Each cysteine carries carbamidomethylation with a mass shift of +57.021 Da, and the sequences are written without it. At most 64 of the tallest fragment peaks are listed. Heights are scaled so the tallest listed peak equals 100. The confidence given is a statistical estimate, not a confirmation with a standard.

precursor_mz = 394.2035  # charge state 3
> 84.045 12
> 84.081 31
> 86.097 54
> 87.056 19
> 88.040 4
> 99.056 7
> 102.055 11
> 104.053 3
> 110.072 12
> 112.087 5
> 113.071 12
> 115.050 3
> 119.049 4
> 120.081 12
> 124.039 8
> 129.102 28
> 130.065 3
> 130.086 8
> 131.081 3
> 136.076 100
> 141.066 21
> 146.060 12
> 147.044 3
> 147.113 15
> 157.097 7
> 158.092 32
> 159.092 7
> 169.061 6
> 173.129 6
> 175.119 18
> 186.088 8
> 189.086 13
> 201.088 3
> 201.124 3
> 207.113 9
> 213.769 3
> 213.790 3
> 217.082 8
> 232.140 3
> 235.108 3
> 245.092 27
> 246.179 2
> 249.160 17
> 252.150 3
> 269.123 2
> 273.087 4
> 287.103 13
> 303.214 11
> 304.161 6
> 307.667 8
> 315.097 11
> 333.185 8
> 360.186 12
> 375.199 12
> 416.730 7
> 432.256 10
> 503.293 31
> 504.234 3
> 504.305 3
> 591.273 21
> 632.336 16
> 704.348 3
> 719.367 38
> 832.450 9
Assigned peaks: 147.113 [y1 +K] | 303.214 [y2 +R] | 432.256 [y3 +E] | 503.293 [y4 +A] | 252.150 [y4++] | 632.336 [y5 +E] | 719.367 [y6 +S] | 360.186 [y6++] | 832.450 [y7 +L] | 416.730 [y7++] | 186.088 [b2 +NA] | 129.102 [y1-H2O] | 130.086 [y1-NH3] | 307.667 [y5-H2O++] | 169.061 [b2-NH3] | 87.056 [a1] | 158.092 [a2] | 173.129 [int. LS-CO] | 189.086 [int. SE-CO] | 201.088 [int. EA] | 201.124 [int. LS] | 207.113 [int. AY-CO] | 217.082 [int. SE] | 235.108 [int. AY] | 84.045 [Imm-E-H2O] | 84.081 [Imm-K-NH3] | 86.097 [Imm-L/I] | 102.055 [Imm-E] | 112.087 [Imm-R-NH3] | 136.076 [Imm-Y]
Possible peptides:
  NAYLSEAERK (99%)
Chemical formula: C50H81N15O18 | Matched intensity: 65% | Backbone bonds with an ion: 8 of 9 | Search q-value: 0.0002 | Observed mass: 1179.589 Da | Order taken from the database: N1-A2

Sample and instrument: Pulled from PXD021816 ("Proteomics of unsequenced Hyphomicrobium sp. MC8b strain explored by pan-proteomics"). Species sampled: Hyphomicrobium sp. MC8b. Protease used: trypsin. Source instrument: Q Exactive HF.